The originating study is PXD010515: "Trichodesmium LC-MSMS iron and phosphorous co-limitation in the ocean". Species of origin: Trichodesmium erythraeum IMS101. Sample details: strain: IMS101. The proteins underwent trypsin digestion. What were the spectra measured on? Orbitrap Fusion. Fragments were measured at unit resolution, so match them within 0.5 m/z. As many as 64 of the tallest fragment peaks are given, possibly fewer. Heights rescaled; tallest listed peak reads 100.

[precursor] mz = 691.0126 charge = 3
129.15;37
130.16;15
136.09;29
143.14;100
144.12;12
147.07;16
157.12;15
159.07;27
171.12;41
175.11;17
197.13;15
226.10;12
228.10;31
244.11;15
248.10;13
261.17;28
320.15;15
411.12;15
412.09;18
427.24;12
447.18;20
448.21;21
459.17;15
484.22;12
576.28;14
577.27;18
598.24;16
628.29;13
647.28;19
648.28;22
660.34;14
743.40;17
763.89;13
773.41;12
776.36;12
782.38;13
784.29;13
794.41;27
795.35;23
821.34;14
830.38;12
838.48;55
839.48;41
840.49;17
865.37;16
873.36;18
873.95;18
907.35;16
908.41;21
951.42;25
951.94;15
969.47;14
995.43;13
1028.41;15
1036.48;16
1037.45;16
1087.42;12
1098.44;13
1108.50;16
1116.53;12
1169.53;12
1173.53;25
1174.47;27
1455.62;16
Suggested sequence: AVGVSNEQLHEIFAEWNK
Reliability: confident
PTMs: none
Calculated monoisotopic mass: 2070.0171 Da
Protein match: 6-phosphogluconate dehydrogenase, decarboxylating (Tery_1834, Q114I4)
Protein positions: 207-224
Measured neutral mass: 2070.016 Da
Peak labels:
143.14	a2
171.12	b2
129.15	y1-H2O
228.10	b3
261.17	y2
159.07	imm W
794.41	y6
1173.53	y9
951.42	y16 2+
447.18	y3
647.28	y5
873.36	y14 2+
907.35	y7
1036.48	y8
147.07	y1
244.11	y2-NH3
576.28	y4
776.36	y6-H2O